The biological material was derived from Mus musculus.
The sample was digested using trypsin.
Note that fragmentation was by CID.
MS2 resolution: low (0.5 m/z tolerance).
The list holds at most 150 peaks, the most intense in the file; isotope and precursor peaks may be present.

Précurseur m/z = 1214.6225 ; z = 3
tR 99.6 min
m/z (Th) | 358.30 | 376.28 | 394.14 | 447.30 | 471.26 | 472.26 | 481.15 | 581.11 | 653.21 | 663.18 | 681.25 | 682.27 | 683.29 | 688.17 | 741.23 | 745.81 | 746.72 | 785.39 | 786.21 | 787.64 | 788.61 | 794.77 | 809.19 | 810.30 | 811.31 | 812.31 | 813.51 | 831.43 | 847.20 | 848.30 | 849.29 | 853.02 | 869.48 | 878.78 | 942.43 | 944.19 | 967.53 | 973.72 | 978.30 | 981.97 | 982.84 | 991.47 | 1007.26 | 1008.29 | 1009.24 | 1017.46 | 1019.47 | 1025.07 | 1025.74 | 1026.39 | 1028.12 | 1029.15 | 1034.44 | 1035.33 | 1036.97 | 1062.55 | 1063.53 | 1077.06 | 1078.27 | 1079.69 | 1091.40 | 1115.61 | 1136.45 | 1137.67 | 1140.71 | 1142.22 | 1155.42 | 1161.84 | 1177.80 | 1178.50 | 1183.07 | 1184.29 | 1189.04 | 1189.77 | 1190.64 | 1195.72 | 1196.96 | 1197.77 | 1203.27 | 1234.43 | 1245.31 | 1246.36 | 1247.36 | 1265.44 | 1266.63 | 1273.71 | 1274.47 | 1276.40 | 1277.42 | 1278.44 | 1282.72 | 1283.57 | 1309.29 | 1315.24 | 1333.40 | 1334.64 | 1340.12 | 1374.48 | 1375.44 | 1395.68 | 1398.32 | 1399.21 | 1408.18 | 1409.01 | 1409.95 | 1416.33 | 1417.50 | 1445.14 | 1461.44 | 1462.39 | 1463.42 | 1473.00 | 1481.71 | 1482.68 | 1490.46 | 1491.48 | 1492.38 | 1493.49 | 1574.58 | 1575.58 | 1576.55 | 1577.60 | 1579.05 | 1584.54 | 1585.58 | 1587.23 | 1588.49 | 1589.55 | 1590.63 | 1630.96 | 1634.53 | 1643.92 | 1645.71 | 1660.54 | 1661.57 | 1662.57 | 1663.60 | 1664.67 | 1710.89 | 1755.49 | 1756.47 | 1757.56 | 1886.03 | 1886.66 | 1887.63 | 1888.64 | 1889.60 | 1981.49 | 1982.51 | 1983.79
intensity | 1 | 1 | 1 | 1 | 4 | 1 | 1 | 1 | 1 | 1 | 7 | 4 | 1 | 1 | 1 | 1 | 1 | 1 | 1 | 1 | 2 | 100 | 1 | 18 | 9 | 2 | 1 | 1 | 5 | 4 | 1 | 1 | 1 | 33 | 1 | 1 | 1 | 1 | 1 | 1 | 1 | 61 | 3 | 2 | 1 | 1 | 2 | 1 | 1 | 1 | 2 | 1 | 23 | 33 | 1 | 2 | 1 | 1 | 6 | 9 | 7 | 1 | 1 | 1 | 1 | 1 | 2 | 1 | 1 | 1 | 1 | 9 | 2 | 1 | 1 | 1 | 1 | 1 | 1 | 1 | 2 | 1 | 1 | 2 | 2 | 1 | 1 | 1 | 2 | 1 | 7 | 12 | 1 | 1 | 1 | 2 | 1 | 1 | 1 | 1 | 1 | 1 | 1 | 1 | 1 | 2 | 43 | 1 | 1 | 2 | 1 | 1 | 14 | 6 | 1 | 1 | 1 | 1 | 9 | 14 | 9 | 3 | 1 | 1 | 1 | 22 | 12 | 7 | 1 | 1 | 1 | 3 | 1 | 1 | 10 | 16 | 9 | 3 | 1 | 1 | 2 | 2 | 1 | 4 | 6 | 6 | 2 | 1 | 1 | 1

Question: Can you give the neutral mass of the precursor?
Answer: 3640.846 Da. Working: subtract the proton mass 1.00728 from the m/z, then multiply by 3.

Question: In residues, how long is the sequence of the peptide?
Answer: 30 residues.

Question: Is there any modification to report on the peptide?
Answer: Yes. Modification entry: a TMT 6/10/11-plex tag on the N-terminus, carbamidomethylation on C24 and a TMT 6/10/11-plex tag on K30.

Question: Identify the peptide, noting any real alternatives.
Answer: [TMT6plex]-QLPLEPGNPTGQISPQPAPPQEEC[Carbamidomethyl]PSSEAK[TMT6plex] (confident, 99%)

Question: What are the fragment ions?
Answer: b2 at 471.26; b2 13C at 472.26; b4 at 681.25; b4 13C at 682.27; y12++ at 794.77; b5 at 810.30; b5 13C at 811.31; y6 at 847.20; y6 13C at 848.30; y14++ at 878.78; y16++ at 991.47; y7 at 1007.26; y17++ at 1034.44; b8 at 1078.27; y18++ at 1091.40; y22++ at 1282.72; b13 at 1574.58; b14 at 1661.57; b16 at 1886.66

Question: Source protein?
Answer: MAP7 domain-containing protein 1 (Map7d1, A2AJI0), residues 65 to 94.

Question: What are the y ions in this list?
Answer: y6, y7, y12, y14, y16, y17, y18 and y22.